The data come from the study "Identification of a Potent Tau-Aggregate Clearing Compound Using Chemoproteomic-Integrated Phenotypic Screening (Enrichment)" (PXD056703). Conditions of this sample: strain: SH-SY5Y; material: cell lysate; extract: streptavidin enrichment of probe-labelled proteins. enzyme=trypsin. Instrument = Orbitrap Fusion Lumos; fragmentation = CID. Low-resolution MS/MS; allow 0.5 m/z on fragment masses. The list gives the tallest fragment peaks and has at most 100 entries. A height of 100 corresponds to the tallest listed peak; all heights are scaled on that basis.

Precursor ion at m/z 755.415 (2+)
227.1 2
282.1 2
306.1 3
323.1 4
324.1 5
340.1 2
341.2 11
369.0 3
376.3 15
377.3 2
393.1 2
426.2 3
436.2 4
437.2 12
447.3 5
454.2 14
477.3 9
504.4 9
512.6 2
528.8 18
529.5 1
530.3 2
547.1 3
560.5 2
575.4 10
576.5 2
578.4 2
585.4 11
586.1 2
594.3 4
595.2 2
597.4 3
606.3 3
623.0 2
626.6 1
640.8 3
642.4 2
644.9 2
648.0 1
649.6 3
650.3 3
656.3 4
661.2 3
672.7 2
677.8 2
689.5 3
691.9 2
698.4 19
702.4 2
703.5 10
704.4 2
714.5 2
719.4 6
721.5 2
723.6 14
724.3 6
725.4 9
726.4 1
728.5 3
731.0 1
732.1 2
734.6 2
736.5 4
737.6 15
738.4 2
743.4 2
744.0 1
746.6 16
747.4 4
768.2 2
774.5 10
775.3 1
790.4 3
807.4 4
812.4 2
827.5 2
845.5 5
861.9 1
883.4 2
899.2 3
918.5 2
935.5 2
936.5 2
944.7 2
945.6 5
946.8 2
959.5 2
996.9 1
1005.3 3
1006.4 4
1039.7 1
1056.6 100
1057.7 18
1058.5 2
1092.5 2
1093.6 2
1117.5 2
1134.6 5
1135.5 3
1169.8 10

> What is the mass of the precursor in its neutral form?
The value is 1508.815 Da, the product of (m/z − 1.00728) and 2.

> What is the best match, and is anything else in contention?
1) NPELPNAAQAQK(+229.16) (prob. 99%)

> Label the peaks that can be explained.
m/z 376.3: y1
m/z 504.4: y2
m/z 575.4: y3
m/z 703.5: y4
m/z 774.5: y5
m/z 845.5: y6
m/z 959.5: y7
m/z 1056.6: y8
m/z 528.8: y8^2
m/z 1169.8: y9
m/z 585.4: y9^2
m/z 698.4: y11^2
m/z 341.2: b3
m/z 454.2: b4
m/z 736.5: b7
m/z 807.4: b8
m/z 935.5: b9
m/z 1134.6: b11
m/z 323.1: b3-H2O
m/z 324.1: b3-NH3
m/z 436.2: b4-H2O
m/z 437.2: b4-NH3
m/z 719.4: b7-NH3
m/z 790.4: b8-NH3
m/z 426.2: a4
m/z 746.6: precursor-H2O^2
m/z 377.3: y1 13C
m/z 576.5: y3 13C
m/z 704.4: y4 13C
m/z 775.3: y5 13C
m/z 936.5: b9 13C
m/z 1057.7: y8 13C
m/z 1135.5: b11 13C

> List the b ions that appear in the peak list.
b3, b4, b7, b8, b9 and b11.

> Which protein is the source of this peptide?
SWI/SNF-related matrix-associated actin-dependent regulator of chromatin subfamily A member 5 (SMARCA5, O60264), residues 803 to 814.

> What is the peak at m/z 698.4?
The m/z 698.4 peak is y11^2, meaning the last 11 residues (PELPNAAQAQK), charge 2+.